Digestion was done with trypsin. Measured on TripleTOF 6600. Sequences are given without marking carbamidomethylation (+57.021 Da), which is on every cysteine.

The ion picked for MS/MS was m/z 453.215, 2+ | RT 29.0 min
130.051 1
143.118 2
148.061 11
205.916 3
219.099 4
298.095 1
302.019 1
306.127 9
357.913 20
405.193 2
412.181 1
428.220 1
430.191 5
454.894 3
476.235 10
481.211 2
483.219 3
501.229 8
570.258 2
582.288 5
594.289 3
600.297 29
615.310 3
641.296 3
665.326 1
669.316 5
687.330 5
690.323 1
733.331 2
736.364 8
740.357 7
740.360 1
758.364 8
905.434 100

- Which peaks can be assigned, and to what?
  - y1, 148.061
- y2, 219.099
- y3, 306.127
- y4, 405.193
- y5, 476.235
- y8, 733.331
- b5, 430.191
- b6, 501.229
- b7, 600.297
- b8, 687.330
- b9, 758.364
- y1-H2O, 130.051
- b5-H2O, 412.181
- b6-H2O, 483.219
- b7-H2O, 582.288
- b8-H2O, 669.316
- b9-H2O, 740.357

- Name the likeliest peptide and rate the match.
  ATAGEAVSAE
P(correct): 99%